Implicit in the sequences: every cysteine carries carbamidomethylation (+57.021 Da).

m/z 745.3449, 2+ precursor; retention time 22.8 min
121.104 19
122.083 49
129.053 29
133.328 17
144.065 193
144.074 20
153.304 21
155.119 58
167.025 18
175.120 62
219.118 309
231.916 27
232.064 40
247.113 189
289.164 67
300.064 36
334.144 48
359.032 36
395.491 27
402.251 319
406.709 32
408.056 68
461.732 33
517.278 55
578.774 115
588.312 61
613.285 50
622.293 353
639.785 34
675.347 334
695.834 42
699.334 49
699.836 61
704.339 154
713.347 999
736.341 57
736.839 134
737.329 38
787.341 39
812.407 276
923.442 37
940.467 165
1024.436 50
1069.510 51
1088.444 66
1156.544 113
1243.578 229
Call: M[+15.9949]VSSEQHSADLNR
ID confidence: firm
Alternative assignments: n/a
Elemental formula: C58H96N20O24S
Protein match: Tyrosine-protein phosphatase non-receptor type 12 (PTPN12, Q05209)
Fragment assignments:
mz,ion
175.120,y1
289.164,y2
402.251,y3
517.278,y4
588.312,y5
675.347,y6
812.407,y7
406.709,y7^2+
940.467,y8
1069.510,y9
1156.544,y10
578.774,y10^2+
1243.578,y11
622.293,y11^2+
247.113,b2
334.144,b3
1088.444,b10
923.442,y8-NH3
461.732,y8-H2O^2+
613.285,y11-H2O^2+
1024.436,b10-CH4SO
219.118,a2
713.347,prec-CH4SO^2+
736.341,prec-H2O^2+
736.839,prec-NH3^2+

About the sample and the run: The sample was obtained from Homo sapiens. The technique used to fragment the peptides was HCD.